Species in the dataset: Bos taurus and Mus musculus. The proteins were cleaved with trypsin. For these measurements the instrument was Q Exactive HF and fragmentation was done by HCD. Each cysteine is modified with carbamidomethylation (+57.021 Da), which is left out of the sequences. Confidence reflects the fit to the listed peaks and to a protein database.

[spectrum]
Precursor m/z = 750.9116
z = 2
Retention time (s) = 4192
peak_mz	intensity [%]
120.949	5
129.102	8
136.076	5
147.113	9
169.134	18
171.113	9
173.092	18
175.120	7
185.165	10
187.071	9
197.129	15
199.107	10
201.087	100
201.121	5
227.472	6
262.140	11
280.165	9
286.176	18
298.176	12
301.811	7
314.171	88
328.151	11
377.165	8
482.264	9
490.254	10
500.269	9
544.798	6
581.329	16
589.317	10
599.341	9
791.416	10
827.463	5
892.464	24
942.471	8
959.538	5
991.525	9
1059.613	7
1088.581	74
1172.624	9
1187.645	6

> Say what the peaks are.
b2 at 201.09, b3 at 314.17, y10 at 1088.58, y8 at 892.46, a2 at 173.09, a3 at 286.18, int. VP-CO at 169.13, int. VP at 197.13, int. PVT at 298.18, y2 at 262.14, y4 at 490.25, y5 at 589.32, y7 at 791.42, y1 at 147.11, int. PVTTT at 500.27, int. PVT-H2O at 280.17, int. PVTTTV at 599.34, y9 at 991.53, y1-H2O at 129.10, y3 at 377.17, y11 at 1187.65, y10^2 at 544.80

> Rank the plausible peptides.
AEIVPVTTTVLDDK
Reliability: 99%
Other contenders: n/a

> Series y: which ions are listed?
y1, y2, y3, y4, y5, y7, y8, y9, y10 and y11.

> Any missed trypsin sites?
No missed sites.